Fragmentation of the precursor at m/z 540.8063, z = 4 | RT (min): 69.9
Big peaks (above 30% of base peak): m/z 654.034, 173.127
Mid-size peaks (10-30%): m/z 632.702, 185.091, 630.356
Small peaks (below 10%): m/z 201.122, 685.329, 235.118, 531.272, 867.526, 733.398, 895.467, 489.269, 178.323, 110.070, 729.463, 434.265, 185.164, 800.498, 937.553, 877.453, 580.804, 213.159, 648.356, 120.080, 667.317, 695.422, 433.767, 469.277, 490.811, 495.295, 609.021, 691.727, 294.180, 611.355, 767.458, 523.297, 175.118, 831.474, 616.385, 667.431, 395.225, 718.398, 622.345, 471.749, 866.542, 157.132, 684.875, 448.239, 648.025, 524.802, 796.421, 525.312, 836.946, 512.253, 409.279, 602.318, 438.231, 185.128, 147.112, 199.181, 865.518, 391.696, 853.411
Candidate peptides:
1) SLAARPVPM[Oxidation]GVQHALSQLLR (very high)
Molecular formula: C94H162N30O26S | Calculated monoisotopic mass: 2159.1997 Da | Precursor mass error: -1.7 ppm | Backbone bonds with an ion: 12 of 19 | Residues whose order the peaks leave open: A4-R5, P6-V7, G10-Q12, S16-L19
Identified fragments:
| m/z | ion |
|---|---|
| 654.03 | y18^3+ |
| 173.13 | a2 |
| 630.36 | y17^3+ |
| 201.12 | b2 |
| 733.40 | y13^2+ |
| 489.27 | y13^3+ |
| 110.07 | imm. H |
| 729.46 | y6 |
| 800.50 | y7 |
| 937.55 | y8 |
| 695.42 | b7 |
| 469.28 | y8^2+ |
| 691.73 | y19^3+ |
| 294.18 | int(PVP) |
| 611.36 | y11^2+ |
| 175.12 | y1 |
| 831.47 | y15^2+ |
| 616.39 | y5 |
| 157.13 | int(LA-CO) |
| 684.88 | y12^2+ |
| 524.80 | y9-NH3^2+ |
| 185.13 | int(LA) |

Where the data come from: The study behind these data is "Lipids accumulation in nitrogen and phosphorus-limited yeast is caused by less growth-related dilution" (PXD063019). Species listed for the study: Yarrowia lipolytica and Rhodotorula toruloides. Sample details: strain: IFO0880; material: cells; method: label-free data-dependent acquisition, Orbitrap Fusion Lumos. Proteins were cut into peptides with trypsin. Peptide fragmentation: HCD.